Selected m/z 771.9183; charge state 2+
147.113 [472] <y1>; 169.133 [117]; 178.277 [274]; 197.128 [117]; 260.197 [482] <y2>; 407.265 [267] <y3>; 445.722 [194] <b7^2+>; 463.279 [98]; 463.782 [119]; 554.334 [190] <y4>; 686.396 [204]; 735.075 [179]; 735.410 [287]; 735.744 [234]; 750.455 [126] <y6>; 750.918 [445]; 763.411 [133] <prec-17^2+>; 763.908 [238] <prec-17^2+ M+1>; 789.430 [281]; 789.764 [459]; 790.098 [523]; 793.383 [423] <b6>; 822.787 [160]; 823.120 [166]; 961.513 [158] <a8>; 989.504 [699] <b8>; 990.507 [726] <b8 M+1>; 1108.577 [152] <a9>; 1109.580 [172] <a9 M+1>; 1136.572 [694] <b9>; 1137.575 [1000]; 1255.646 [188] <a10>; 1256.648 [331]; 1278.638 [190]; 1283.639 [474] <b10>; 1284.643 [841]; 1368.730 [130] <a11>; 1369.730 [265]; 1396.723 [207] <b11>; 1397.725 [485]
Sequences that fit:
#1 [Carbamyl]-ESTRLYPVFFLK - 30%
#2 other - 70%

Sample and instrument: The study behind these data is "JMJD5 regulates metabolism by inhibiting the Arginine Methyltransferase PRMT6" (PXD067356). Species listed for the study: Homo sapiens and Mus musculus. The study asks how the dioxygenase JMJD5 acts on its targets and identifies arginine hydroxylation of ISY1, which then inhibits PRMT6. These runs analyse ISY1 in the presence of wild-type or catalytically dead JMJD5, in triplicate, presumably to detect the JMJD5-dependent hydroxylation. Sample details: genotype: JMJD5 wild type. The protease here was trypsin. MS instrument: Orbitrap Fusion Lumos | fragmentation: HCD.